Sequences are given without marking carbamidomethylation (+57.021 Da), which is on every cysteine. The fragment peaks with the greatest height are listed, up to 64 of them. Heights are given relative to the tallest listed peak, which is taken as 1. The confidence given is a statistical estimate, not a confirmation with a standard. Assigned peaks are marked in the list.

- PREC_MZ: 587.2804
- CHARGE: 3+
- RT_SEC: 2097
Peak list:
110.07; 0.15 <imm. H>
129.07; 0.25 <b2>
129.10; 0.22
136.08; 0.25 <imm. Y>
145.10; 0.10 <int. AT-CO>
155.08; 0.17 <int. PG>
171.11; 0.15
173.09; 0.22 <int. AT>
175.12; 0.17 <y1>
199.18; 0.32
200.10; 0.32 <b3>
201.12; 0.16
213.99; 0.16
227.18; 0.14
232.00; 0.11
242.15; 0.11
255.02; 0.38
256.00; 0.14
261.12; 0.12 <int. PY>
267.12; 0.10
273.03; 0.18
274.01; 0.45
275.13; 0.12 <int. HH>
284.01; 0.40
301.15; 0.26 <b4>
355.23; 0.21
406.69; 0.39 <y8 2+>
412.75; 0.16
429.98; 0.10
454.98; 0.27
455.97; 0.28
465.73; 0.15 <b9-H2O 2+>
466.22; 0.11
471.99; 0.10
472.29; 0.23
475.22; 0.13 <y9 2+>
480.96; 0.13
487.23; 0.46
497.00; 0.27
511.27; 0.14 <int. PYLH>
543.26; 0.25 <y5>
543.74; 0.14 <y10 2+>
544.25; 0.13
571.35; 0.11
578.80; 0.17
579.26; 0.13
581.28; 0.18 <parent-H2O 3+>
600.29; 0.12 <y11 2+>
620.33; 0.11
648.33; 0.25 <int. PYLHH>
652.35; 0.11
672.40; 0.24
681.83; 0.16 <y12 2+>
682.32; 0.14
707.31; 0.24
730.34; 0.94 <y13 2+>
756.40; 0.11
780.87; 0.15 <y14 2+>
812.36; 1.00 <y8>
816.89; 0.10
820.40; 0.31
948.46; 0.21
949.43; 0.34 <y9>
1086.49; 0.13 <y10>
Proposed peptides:
- GAATPYLHHPGDSHSGR: very high
Chemical formula: C75H110N26O24; Matched intensity: 47%; From protein: COMM domain-containing protein 5 (COMMD5, Q9GZQ3); Position in protein: 5-21; Measured neutral mass: 1758.819 Da; Order taken from the database: G1-A2, P10-D12, S13-G16

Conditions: Sample species: Homo sapiens. Fragmentation used: HCD.